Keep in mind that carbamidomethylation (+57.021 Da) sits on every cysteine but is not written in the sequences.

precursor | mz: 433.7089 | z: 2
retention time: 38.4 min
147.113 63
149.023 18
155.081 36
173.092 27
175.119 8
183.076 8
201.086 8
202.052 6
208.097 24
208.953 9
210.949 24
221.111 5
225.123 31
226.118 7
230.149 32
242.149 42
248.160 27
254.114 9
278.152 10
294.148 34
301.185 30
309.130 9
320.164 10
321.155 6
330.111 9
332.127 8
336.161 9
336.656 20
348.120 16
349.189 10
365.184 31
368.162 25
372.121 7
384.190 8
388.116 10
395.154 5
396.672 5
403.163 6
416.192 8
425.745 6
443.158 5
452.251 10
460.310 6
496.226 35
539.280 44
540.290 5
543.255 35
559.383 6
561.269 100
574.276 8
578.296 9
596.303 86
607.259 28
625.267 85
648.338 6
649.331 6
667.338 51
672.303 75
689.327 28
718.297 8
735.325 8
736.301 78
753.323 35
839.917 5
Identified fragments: 147.113 y1 +K, 294.148 y2 +M[Oxidation], 365.184 y3 +A, 496.226 y4 +M, 625.267 y5 +E, 753.323 y6 +Q, 242.149 b2 +LQ, 230.149 y2-64, 301.185 y3-64, 561.269 y5-64, 607.259 y5-18, 689.327 y6-64, 736.301 y6-17, 368.162 y6-18^2, 225.123 b2-17, 332.127 int(EMA)
Top candidate: LQEMAM[Oxidation]K
Conf.: fairly high
Next best: LQEM[Oxidation]AMK [very low]
Localization is not certain.
Modifications: oxidation on M6
Elemental formula: C35H63N9O12S2
Calculated monoisotopic mass: 865.4038 Da
Explained intensity: 48%
Bond coverage: 6 of 6
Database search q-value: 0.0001
Neutral mass: 865.403 Da

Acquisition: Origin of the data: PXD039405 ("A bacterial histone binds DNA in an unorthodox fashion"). Sample conditions: organism: Bdellovibrio bacteriovorus; material: cells; extract: whole cell extract; method: Q Exactive, HCD, 120 min gradient. Digest: trypsin. Peptides were fragmented with HCD.